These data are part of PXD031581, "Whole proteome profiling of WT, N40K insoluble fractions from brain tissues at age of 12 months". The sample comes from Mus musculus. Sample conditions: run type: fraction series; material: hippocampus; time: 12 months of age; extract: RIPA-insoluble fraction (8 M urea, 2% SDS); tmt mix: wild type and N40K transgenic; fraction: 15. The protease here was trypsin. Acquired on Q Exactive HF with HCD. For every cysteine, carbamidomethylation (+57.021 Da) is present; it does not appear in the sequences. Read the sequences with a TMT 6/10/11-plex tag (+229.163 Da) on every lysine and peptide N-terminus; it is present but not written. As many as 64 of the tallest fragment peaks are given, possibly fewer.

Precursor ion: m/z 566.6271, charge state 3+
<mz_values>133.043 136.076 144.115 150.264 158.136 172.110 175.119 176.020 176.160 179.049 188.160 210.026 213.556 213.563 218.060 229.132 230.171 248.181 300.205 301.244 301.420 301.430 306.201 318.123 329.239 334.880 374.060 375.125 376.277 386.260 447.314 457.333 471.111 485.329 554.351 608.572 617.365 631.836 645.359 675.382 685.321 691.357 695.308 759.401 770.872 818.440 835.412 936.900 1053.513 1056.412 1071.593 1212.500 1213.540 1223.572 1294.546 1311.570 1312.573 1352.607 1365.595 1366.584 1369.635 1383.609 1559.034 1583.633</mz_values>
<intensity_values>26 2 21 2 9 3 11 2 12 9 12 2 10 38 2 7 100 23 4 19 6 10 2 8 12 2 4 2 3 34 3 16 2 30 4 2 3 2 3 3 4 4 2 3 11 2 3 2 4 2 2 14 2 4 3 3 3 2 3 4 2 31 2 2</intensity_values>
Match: VGVCGGSCKRC
Confidence: firm
Alternatives: none
Mods: only the fixed ones
Molecular formula: C62[13C]8H122N20[15N]2O20S3
Bonds covered: 6 of 10
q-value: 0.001
Assigned peaks:
179.049	y1
1053.513	y7
1213.540	y8
1369.635	y10
685.321	y10^2+
329.239	b1
386.260	b2
485.329	b3
645.359	b4
759.401	b6
318.123	y2-17
675.382	y3-17
835.412	y4-17
1352.607	y10-17
301.244	a1
457.333	a3
617.365	a4
133.043	immonium C(cam)
230.171	tag ion